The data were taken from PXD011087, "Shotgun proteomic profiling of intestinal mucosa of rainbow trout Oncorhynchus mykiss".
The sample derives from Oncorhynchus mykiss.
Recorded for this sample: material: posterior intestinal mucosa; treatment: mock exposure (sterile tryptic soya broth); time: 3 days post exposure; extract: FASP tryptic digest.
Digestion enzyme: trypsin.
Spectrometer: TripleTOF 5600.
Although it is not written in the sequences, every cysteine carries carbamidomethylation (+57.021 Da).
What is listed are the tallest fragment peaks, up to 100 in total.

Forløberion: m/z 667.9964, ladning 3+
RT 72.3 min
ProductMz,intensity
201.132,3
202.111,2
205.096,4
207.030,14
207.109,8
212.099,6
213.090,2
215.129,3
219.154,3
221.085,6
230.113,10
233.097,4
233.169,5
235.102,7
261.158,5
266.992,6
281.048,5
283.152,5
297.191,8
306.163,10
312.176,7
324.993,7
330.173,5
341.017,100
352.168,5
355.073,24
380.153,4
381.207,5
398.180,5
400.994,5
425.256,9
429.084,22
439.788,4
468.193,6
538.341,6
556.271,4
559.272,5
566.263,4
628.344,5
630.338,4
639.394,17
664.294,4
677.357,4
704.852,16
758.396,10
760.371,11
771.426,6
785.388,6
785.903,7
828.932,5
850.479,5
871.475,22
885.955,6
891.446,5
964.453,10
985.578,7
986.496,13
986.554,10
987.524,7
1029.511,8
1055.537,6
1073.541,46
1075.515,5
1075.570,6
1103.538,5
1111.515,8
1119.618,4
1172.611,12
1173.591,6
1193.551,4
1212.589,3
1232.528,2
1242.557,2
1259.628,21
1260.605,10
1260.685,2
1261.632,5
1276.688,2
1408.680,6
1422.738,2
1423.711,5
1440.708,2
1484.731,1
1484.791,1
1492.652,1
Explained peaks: 306.163 y2, 964.453 y8, 1111.515 y9, 556.271 y9^2, 1408.680 y12, 704.852 y12^2, 205.096 b2, 352.168 b3, 891.446 b8, 1193.551 y10-NH3, 760.371 y13-H2O^2
Sequence: GFFIEPTVFSNVKDDMR - good, 90%
Chemical formula: C91H136N22O27S | Calculated mass: 2000.9666 Da | Explained intensity: 12% | Cleavages seen: 6 of 16 | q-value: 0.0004 | Order taken from the database: G1-F2, I4-E5, P6-V8, S10-D15, M16-R17